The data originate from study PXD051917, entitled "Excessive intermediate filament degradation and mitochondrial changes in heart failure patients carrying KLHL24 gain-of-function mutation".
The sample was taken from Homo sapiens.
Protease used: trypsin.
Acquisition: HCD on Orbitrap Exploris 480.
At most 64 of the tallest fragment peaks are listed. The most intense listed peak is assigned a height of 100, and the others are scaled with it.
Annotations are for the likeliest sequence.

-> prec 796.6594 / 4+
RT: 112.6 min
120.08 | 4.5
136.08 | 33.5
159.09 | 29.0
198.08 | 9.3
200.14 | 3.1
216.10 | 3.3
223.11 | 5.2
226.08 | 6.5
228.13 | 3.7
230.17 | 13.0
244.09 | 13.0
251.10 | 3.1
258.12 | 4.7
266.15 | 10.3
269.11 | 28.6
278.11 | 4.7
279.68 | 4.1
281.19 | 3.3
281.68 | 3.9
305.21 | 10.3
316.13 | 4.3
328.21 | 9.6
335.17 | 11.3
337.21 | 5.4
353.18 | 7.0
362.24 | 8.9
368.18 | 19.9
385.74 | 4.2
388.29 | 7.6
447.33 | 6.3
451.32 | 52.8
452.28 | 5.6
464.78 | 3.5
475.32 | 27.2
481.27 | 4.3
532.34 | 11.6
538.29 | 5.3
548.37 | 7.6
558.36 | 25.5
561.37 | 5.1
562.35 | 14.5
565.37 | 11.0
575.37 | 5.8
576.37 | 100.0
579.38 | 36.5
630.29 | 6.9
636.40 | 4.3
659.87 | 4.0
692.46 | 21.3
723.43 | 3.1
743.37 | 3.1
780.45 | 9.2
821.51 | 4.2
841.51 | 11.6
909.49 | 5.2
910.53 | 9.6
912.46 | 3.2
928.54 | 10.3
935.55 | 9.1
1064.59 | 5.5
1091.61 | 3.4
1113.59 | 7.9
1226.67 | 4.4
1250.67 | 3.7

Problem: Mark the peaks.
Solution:
b3 576.37
y1 451.32
y2 579.38
imm(Y) 136.08
imm(W) 159.09
b2 475.32
b3-H2O 558.36
y3 692.46
y2-NH3 562.35
internal-DQ 244.09
b6 841.51
b7 928.54
intact tag 305.21
internal-PPA 266.15
b7-H2O 910.53
y5 935.55
b1 362.24
a3 548.37
internal-PPAS 353.18
internal-PPASYN 630.29
a2 447.33
y6 1064.59
internal-SY-CO 223.11
y2-H2O 561.37
internal-YN 278.11
internal-AW 258.12
internal-WE 316.13
y4 821.51
y2-NH3^2+ 281.68
internal-NL 228.13
y7 1250.67
b8 1091.61
internal-DQ-CO 216.10
internal-NL-CO 200.14
internal-SY 251.10

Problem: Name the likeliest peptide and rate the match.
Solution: (tmtpro)-GLTPPASYNLDDDQAAWENELQK(tmtpro), probability 99%

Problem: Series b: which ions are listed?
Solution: b1, b2, b3, b6, b7 and b8.

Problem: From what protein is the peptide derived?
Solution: ELKS/Rab6-interacting/CAST family member 1 (ERC1, Q8IUD2), residues 1044 to 1066.